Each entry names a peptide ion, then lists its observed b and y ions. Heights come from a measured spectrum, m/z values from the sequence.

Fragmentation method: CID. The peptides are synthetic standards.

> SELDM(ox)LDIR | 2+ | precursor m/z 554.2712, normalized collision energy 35
mz:175.119 int:70 y1
mz:217.082 int:330 b2
mz:288.203 int:540 y2
mz:330.166 int:120 b3
mz:389.692 int:20 y6++
mz:403.230 int:230 y3
mz:445.193 int:100 b4
mz:446.234 int:1000 y7++
mz:510.755 int:40 y8++
mz:516.314 int:210 y4
mz:592.228 int:90 b5
mz:663.349 int:250 y5
mz:705.312 int:140 b6
mz:778.376 int:750 y6
mz:820.339 int:410 b7
mz:891.460 int:880 y7
mz:933.423 int:130 b8

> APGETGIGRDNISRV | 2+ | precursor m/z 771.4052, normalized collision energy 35
mz:543.804 int:42 y10++
mz:588.346 int:875 y5
mz:594.328 int:708 y11++
mz:658.849 int:83 y12++
mz:687.360 int:542 y13++
mz:703.373 int:208 y6
mz:712.866 int:583 b14++
mz:735.887 int:125 y14++
mz:839.437 int:83 b9
mz:954.464 int:1000 b10
mz:1068.507 int:42 b11
mz:1181.591 int:83 b12

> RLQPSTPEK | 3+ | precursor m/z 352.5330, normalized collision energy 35
mz:199.629 int:500 b3++
mz:270.192 int:500 b2
mz:291.672 int:833 b5++
mz:329.674 int:1000 y6++
mz:373.208 int:500 y3
mz:398.251 int:833 b3
mz:474.256 int:500 y4
mz:658.341 int:333 y6